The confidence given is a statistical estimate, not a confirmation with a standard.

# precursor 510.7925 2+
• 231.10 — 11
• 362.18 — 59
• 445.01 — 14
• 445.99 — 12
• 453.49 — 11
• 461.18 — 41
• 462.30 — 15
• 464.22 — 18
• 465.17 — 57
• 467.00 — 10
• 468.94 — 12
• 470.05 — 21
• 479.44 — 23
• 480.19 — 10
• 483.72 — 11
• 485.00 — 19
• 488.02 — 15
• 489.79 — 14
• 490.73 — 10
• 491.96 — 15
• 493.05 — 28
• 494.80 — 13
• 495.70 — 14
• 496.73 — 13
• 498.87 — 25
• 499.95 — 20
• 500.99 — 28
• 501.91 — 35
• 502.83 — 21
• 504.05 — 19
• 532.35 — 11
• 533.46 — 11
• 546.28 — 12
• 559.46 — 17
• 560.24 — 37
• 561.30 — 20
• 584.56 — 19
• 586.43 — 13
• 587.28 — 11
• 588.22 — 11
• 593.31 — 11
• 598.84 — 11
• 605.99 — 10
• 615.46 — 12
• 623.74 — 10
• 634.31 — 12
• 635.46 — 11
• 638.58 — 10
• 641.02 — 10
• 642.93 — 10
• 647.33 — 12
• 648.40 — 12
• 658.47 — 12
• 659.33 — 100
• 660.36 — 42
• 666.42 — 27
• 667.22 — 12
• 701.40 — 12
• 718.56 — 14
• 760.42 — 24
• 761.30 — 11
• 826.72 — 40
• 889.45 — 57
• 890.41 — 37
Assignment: LLFWVTEI, probability 99%
Elemental formula: C52H77N9O12; Precursor mass error: +1.3 ppm; Backbone bonds with an ion: 5 of 7; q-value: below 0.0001; Precursor neutral mass: 1019.570 Da; Order not shown by the fragments: L1-F3
Ions assigned: 362.18 -> y3+; 461.18 -> y4+; 462.30 -> y4+ iso1; 501.91 -> precursor-H2O++; 560.24 -> b4+; 647.33 -> y5+; 659.33 -> b5+; 660.36 -> b5+ iso1; 760.42 -> b6+; 761.30 -> b6+ iso1; 889.45 -> b7+; 890.41 -> b7+ iso1

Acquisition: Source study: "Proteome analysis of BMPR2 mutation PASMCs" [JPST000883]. The sample comes from Mus musculus. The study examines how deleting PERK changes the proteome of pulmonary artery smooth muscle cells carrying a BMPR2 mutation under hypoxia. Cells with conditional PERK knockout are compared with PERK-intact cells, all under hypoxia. Recorded for this sample: material: pulmonary artery smooth muscle cells; treatment: hypoxia. The enzyme used for digestion was trypsin. Spectra were acquired on Orbitrap Fusion ETD. The fragment scans are low resolution (about ±0.5 m/z).